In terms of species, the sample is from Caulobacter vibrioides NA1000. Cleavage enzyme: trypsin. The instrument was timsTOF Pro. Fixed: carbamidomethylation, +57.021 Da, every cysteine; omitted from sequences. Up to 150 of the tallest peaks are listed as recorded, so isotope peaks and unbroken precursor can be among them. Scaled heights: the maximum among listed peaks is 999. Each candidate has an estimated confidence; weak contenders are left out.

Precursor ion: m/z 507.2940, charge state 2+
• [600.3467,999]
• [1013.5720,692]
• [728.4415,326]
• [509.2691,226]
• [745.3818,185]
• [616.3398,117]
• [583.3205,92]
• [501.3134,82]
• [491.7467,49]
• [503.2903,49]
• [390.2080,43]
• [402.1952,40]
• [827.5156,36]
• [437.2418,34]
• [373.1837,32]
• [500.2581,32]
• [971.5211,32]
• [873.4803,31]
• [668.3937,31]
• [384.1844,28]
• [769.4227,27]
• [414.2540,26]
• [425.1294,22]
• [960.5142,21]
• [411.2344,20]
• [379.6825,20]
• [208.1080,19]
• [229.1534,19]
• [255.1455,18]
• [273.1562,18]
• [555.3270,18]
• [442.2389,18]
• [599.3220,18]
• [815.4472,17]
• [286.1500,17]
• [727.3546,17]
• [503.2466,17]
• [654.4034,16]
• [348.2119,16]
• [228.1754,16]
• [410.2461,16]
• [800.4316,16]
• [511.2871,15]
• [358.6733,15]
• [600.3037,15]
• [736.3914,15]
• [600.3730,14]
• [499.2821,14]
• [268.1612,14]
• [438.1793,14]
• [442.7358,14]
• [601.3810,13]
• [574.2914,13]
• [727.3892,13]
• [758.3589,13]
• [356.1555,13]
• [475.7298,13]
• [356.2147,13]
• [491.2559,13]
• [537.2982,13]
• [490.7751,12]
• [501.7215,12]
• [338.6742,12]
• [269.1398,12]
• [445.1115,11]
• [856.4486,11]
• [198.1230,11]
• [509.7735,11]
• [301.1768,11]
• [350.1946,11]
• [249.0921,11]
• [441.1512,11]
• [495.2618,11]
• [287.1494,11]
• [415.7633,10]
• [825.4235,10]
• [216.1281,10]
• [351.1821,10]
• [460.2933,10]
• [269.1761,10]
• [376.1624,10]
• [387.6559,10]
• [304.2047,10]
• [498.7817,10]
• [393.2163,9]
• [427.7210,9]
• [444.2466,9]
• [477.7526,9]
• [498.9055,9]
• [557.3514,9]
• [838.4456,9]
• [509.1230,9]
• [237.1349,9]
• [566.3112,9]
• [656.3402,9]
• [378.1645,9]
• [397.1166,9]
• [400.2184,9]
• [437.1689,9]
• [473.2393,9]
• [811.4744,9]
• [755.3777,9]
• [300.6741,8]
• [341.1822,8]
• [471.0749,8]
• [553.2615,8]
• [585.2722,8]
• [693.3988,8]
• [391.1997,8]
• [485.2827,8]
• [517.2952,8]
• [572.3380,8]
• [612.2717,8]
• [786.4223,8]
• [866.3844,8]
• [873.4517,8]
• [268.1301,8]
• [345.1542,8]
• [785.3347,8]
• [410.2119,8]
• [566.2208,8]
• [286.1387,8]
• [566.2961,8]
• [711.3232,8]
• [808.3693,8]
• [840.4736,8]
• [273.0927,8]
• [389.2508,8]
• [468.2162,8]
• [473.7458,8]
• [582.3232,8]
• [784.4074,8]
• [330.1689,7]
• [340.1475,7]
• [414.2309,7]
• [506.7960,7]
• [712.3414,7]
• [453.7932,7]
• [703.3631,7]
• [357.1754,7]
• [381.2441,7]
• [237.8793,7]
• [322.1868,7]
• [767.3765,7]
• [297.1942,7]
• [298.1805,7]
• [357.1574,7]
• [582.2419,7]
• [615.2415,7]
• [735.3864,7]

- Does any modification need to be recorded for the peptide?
  None to report.

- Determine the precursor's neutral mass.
  With 1.00728 as the proton mass, (m/z − 1.00728) × 2 = 1012.573 Da.

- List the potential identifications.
  GEVKPLSQR
Estimated confidence: high

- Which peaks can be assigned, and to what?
  268.1301 = b3-H2O, 286.1387 = b3, 286.1500 = y2-NH3, 300.6741 = y5++, 356.2147 = y6-NH3++, 373.1837 = y3-NH3, 390.2080 = y3, 411.2344 = b8-H2O++, 414.2309 = b4, 414.2540 = y7++, 485.2827 = y4-H2O, 498.7817 = precursor-NH3++, 503.2903 = y4, 511.2871 = b5, 583.3205 = y5-NH3, 600.3467 = y5, 693.3988 = b7-H2O, 728.4415 = y6, 827.5156 = y7, 1013.5720 = precursor

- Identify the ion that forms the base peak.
  The annotation at m/z 600.3467 is y5, which stands for the last 5 residues (PLSQR), charge 1+.